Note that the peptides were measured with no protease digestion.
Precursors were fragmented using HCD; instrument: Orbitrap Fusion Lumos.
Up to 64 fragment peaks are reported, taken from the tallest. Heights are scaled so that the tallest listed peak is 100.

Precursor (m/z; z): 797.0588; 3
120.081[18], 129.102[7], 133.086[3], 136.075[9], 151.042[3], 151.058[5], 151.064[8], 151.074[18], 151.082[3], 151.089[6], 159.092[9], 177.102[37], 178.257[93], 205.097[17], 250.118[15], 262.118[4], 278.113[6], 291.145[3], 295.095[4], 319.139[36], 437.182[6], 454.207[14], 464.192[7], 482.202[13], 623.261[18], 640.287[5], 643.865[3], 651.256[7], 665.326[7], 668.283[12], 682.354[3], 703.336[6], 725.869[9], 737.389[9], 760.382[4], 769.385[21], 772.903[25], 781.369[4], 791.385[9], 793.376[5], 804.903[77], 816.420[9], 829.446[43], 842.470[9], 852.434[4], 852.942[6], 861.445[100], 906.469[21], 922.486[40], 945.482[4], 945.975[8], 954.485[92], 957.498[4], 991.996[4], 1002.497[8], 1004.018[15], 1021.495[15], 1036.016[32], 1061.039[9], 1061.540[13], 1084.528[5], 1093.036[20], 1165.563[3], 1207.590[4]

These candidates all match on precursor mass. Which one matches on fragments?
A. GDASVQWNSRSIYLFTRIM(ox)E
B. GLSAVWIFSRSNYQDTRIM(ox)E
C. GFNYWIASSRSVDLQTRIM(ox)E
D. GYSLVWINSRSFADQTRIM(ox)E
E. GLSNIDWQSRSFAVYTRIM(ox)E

The answer is C. Compare the matched b and y ions: 2 for A, 2 for B, 18 for C, 3 for D and 2 for E.

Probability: 99%
What each peak is: 120.081 = immonium F, 136.075 = immonium Y, 159.092 = immonium W, 177.102 = a2, 205.097 = b2, 250.118 = internal-NY-CO, 262.118 = internal-FN, 278.113 = internal-NY, 291.145 = a3, 295.095 = y2, 319.139 = b3, 454.207 = a4, 464.192 = b4-H2O, 482.202 = b4, 640.287 = a5, 651.256 = b5-NH3, 665.326 = y5, 668.283 = b5, 682.354 = y11^2+, 725.869 = y12^2+, 737.389 = y13-CH4SO^2+, 760.382 = y13-H2O^2+, 769.385 = y13^2+, 772.903 = y14-CH4SO^2+, 781.369 = b6, 791.385 = parent-NH3^3+, 804.903 = y14^2+, 829.446 = y15-CH4SO^2+, 842.470 = y7-CH4SO, 852.434 = y15-H2O^2+, 852.942 = y15-H2O^2+ 13C, 861.445 = y15^2+, 906.469 = y7, 922.486 = y16-CH4SO^2+, 945.482 = y16-H2O^2+, 945.975 = y16-NH3^2+, 954.485 = y16^2+, 957.498 = y8-CH4SO, 1004.018 = y17-CH4SO^2+, 1021.495 = y8, 1036.016 = y17^2+, 1061.039 = y18-CH4SO^2+, 1061.540 = y18-CH4SO^2+ 13C, 1084.528 = y18-NH3^2+, 1093.036 = y18^2+, 1207.590 = y10